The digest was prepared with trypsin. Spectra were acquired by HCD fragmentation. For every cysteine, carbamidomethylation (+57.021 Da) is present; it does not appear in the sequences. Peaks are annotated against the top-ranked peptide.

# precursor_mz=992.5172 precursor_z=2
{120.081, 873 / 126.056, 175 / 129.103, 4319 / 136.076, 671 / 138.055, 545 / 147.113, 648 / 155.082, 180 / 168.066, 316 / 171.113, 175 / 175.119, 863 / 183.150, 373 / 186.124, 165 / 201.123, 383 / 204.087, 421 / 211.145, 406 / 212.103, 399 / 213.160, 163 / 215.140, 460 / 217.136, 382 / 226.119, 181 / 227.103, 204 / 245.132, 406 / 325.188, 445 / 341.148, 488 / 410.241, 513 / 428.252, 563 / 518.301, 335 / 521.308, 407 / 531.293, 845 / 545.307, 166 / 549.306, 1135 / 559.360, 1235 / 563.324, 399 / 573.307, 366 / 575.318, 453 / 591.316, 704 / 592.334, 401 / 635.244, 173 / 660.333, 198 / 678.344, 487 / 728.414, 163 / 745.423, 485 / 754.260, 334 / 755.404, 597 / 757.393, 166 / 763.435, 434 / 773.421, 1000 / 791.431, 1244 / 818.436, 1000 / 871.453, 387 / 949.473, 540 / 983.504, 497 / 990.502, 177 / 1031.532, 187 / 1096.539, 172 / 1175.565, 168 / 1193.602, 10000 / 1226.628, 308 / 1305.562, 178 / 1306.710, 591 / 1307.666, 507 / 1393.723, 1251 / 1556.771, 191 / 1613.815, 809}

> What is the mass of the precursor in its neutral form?
1983.020 Da, from (m/z − 1.00728) × 2.

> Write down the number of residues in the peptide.
The peptide is 18 residues long.

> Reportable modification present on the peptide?
Modifications to report: none.

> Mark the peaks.
1193.602 (y11+) | 1393.723 (y13+) | 791.431 (b7+) | 559.360 (y5+) | 773.421 (b7-H2O+) | 818.436 (y8+) | 120.081 (Imm-F) | 175.119 (y1+) | 1613.815 (y15+) | 591.316 (b5+) | 136.076 (Imm-Y) | 428.252 (b4+) | 949.473 (y9+) | 410.241 (b4-H2O+) | 983.504 (prec-H2O++) | 678.344 (b6+) | 215.140 (a2+) | 763.435 (a7+) | 211.145 (internal IP) | 563.324 (a5+) | 871.453 (y16++) | 201.123 (internal SI) | 183.150 (internal IP-CO) | 573.307 (b5-H2O+) | 660.333 (b6-H2O+) | 1556.771 (y14+) | 1096.539 (y10+) | 186.124 (internal KG)

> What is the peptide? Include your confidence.
ELKGYSIPFMGSDVSVVR
Posterior probability: 0.99
Other candidates: n/a

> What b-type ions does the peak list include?
b4, b5, b6 and b7.

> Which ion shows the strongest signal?
That's y11+ at m/z 1193.602, in other words the last 11 residues (PFMGSDVSVVR), charge 1+.